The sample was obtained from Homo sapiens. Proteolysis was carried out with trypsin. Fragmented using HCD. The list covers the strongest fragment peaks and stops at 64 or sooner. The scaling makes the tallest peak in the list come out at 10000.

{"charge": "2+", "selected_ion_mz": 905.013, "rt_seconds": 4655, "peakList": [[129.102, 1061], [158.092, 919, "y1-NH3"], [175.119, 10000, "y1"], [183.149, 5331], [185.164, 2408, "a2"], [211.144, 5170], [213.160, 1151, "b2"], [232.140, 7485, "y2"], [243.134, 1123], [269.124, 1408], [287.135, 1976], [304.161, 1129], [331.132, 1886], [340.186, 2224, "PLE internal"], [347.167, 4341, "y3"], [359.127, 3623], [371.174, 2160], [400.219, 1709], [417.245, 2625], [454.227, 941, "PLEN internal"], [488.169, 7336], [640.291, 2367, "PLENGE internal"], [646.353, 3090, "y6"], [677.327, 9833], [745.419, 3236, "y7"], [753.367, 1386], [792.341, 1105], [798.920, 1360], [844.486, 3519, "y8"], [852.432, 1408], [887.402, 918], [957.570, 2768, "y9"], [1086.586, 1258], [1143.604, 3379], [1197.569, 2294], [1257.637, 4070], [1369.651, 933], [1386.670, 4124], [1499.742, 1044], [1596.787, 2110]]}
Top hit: IVPLENGEIVVSLVN(deam)GR, near certain
PTMs: deamidation on N15
Share of listed intensity explained: 38%
Protein match: Laminin subunit alpha-5 (LAMA5, O15230)
Measured neutral mass: 1808.011 Da
Order not fixed by the main ion series: I1-V2, P3-E8, S12-V14